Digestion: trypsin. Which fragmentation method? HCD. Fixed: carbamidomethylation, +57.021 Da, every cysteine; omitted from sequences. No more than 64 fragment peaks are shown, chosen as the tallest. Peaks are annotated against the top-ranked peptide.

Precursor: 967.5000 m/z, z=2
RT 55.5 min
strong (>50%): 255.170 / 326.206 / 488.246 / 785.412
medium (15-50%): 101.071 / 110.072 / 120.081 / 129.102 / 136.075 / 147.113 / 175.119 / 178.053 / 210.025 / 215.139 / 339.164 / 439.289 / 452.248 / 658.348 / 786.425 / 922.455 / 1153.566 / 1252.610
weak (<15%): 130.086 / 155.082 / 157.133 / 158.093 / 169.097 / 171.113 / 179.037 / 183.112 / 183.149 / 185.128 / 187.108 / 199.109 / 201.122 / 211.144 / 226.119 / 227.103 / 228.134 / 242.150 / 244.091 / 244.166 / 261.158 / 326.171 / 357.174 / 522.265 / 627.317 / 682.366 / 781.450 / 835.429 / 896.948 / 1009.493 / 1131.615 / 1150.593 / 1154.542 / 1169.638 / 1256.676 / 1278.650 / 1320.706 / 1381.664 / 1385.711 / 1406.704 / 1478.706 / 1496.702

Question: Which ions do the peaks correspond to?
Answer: 175.119: y(1) | 488.246: y(4) | 785.412: y(7) | 1009.493: y(9) | 1153.566: y(11) | 1252.610: y(12) | 1381.664: y(13) | 896.948: y(17)++ | 255.170: b(2) | 326.206: b(3) | 439.289: b(4) | 682.366: b(6) | 781.450: b(7) | 158.093: y(1)-NH3 | 1478.706: y(14)-NH3 | 658.348: b(13)-H2O++ | 157.133: int(IA-CO) | 183.112: int(SL-H2O) | 183.149: int(LP-CO) | 185.128: int(IA) | 201.122: int(SL) | 211.144: int(LP) | 228.134: int(IN) | 244.091: int(NE) | 339.164: int(INE-H2O) | 357.174: int(INE) | 110.072: H immonium

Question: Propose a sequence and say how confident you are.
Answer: [Acetyl]-VIAINEVGSSHPSLPSER (prob. 0.99)

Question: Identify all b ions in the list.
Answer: b2, b3, b4, b6 and b7.